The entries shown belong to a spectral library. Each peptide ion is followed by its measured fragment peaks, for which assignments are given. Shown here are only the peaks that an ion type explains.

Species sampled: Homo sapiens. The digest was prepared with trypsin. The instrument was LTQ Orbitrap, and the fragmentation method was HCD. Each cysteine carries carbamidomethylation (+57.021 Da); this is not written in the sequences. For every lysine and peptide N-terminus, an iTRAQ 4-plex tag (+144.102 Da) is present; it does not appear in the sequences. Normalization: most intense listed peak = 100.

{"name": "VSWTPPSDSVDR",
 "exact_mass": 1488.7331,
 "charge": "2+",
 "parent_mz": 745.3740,
 "mz": [112.086,145.109,158.092,175.119,216.182,244.177,300.118,331.210,397.170,476.246,489.293,499.279,517.288,590.340,600.325,618.337,736.867,775.356,872.412],
 "intensity": [6,55,8,29,10,21,6,15,15,100,47,11,15,5,40,9,12,13,26],
 "annotation": ["imm R-NH3","intact tag","y1-NH3","y1","a1","b1","int(PSD)","b2","int(PPSD)","y4","a3","b3-H2O","b3","a4","b4-H2O","b4","p-NH3++","y7","y8"]}
Confidence: very strong

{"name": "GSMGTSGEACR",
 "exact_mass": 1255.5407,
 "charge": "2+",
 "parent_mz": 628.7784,
 "mz": [112.086,133.042,145.108,158.092,174.139,175.119,202.132,261.171,271.154,289.165,318.122,335.149,389.160,392.210,402.195,406.186,420.206,477.227,535.229,560.263,578.274,592.252,619.773,647.295,665.304,679.282,780.331,837.350,851.374,968.386,1055.428],
 "intensity": [14,9,17,26,25,33,25,36,15,63,10,12,10,40,18,95,46,57,11,36,10,31,100,11,15,66,29,60,18,10,10],
 "annotation": ["imm R-NH3","imm C(cam)","intact tag","y1-NH3","a1","y1","b1","a2","b2-H2O","b2","y2-NH3","y2","y3-NH3","a3","b3-H2O","y3","b3","b4","y4","b5-H2O","b5","y5","p-H2O++","b6-H2O","b6","y6","y7","y8","b8","y9","y10"]}
Confidence: very strong